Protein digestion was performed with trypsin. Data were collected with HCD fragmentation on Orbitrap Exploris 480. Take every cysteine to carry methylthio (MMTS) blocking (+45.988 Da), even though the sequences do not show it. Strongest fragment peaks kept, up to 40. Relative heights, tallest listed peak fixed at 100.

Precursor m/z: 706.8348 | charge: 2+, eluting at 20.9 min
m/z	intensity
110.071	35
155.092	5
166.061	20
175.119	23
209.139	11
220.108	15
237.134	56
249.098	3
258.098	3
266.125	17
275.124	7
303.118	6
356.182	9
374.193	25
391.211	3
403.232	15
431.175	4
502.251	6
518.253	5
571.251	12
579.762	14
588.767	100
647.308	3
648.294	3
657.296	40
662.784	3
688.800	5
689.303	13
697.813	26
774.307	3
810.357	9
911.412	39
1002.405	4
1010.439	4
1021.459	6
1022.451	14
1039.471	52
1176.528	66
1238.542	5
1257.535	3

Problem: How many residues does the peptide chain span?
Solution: It has 11 residues.

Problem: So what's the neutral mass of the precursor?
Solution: Subtract 1.00728 from the m/z and multiply the result by 2: 1411.655 Da.

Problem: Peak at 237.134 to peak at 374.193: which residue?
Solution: That is a gap of 137.059, so it matches histidine (H) (residue mass 137.059).

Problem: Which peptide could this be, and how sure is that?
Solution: VHHQTYEDIDR (confidence 0.99)

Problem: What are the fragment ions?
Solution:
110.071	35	immonium H
155.092	5	?
166.061	20	?
175.119	23	y1
209.139	11	a2
220.108	15	?
237.134	56	b2
249.098	3	?
258.098	3	?
266.125	17	internal HQ
275.124	7	internal HH
303.118	6	?
356.182	9	b3-H2O
374.193	25	b3
391.211	3	?
403.232	15	y3
431.175	4	?
502.251	6	b4
518.253	5	y4
571.251	12	?
579.762	14	y9-H2O²⁺
588.767	100	y9²⁺
647.308	3	?
648.294	3	y10-H2O²⁺
657.296	40	y10²⁺
662.784	3	?
688.800	5	?
689.303	13	?
697.813	26	?
774.307	3	?
810.357	9	y6
911.412	39	y7
1002.405	4	?
1010.439	4	b8
1021.459	6	y8-H2O
1022.451	14	y8-NH3
1039.471	52	y8
1176.528	66	y9
1238.542	5	b10
1257.535	3	?

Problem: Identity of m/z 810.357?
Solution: The identity of the m/z 810.357 peak is y6: the last 6 residues (YEDIDR), charge 1+.

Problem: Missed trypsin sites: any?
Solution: No, none.

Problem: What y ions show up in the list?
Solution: y1, y3, y4, y6, y7, y8, y9 and y10.

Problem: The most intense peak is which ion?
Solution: The ion at m/z 588.767 is y9²⁺, corresponding to the last 9 residues (HQTYEDIDR), charge 2+.